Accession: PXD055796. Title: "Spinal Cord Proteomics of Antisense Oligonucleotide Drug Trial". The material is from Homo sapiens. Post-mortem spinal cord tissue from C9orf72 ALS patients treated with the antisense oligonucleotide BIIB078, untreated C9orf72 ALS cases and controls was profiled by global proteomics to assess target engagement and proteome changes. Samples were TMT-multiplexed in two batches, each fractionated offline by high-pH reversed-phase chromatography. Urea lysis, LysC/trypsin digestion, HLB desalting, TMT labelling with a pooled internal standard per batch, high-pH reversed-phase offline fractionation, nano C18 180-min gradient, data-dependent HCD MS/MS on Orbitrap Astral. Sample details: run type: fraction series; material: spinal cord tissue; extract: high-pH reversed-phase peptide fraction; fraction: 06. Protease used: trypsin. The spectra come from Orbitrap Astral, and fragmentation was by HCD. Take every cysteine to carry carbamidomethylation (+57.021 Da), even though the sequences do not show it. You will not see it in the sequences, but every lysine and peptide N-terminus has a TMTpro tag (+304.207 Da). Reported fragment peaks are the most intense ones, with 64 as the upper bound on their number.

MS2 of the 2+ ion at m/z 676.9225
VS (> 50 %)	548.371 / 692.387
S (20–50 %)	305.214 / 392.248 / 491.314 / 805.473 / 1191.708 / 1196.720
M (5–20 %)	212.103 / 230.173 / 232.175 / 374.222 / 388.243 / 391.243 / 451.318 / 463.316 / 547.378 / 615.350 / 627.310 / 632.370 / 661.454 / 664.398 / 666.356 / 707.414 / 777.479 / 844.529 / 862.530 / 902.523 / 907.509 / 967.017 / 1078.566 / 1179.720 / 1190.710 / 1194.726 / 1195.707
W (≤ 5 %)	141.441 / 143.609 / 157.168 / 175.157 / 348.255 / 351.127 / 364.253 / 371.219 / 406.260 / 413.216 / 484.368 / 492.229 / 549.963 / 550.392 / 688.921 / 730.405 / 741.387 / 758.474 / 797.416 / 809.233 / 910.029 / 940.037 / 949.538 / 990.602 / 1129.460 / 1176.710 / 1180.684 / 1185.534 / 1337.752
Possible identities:
- SVSNLPK	0.95
Mods: only the fixed ones
Formula: C48[13C]14H107N11[15N]4O17
Theoretical neutral mass: 1351.8320 Da
Intensity explained: 51%
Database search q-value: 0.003
Neutral mass: 1351.830 Da
Annotation: y2+ 548.371; b4+ 692.387; b5+ 805.473; b1+ 392.248; tag ion 305.214; b2+ 491.314; y1+ 451.318; y3+ 661.454; a5+ 777.479; b6+ 902.523; y5+ 862.530; a2+ 463.316; a1+ 364.253; y4-NH3+ 758.474